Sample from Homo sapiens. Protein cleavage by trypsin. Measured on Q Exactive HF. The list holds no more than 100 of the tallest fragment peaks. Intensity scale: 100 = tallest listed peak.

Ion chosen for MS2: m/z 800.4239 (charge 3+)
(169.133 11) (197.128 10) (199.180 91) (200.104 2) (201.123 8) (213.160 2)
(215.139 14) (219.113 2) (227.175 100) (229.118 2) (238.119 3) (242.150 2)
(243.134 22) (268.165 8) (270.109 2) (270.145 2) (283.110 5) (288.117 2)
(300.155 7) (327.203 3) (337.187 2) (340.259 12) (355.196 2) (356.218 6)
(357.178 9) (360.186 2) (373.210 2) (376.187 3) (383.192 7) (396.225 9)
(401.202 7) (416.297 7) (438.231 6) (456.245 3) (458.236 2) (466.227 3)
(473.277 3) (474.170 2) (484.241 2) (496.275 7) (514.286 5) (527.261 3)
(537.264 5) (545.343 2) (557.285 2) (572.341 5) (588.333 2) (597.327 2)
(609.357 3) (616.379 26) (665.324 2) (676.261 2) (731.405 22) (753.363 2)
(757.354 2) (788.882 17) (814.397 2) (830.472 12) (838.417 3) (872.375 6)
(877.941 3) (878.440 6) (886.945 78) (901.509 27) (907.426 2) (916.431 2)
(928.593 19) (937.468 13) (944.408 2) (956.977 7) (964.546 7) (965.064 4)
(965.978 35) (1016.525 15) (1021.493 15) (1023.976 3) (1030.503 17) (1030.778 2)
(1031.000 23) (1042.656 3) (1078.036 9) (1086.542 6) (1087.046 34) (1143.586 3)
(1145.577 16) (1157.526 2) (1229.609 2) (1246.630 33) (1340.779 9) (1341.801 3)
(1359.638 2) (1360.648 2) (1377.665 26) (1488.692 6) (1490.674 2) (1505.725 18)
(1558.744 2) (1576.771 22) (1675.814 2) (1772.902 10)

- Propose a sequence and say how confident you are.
  ILLQ(deam)GTPVAQMTEDAVDAERLK - 0.98

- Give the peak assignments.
  227.175 b2+, 199.180 a2+, 886.945 y16++, 965.978 y18++, 1087.046 y20++, 1246.630 y11+, 901.509 y8+, 1377.665 y12+, 616.379 y5+, 1031.000 y19++ isotope, 1576.771 y14+, 731.405 y6+, 243.134 int(LQ(deam)), 1505.725 y13+, 788.882 y14++, 1030.503 y19++, 1145.577 y10+, 1016.525 y9+, 1021.493 y19-H2O++, 215.139 int(LQ(deam)-CO), 937.468 y17++, 830.472 y7+, 340.259 b3+, 169.133 int(PV-CO), 197.128 int(PV), 357.178 int(AVDA), 396.225 int(PVAQ), 1078.036 y20-H2O++, 268.165 int(PVA), 416.297 y3+, 401.202 int(LQ(deam)GT), 300.155 int(LQ(deam)G), 956.977 y18-H2O++, 1488.692 y13-NH3+, 878.440 y16-NH3++, 356.218 int(LLQ(deam)), 609.357 b6-H2O+, 877.941 y16-H2O++, 527.261 int(PVAQM), 1143.586 y21++, 838.417 y15++, 1360.648 y12-NH3+, 355.196 int(GTPV), 200.104 int(AQ), 1675.814 y15+, 545.343 y4+, 270.109 int(Q(deam)GT-H2O), 1558.744 y14-H2O+, 288.117 int(Q(deam)GT), 1229.609 y11-NH3+, 753.363 y13++

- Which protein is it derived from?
  Complement C3 (C3, P01024), residues 980 to 1001.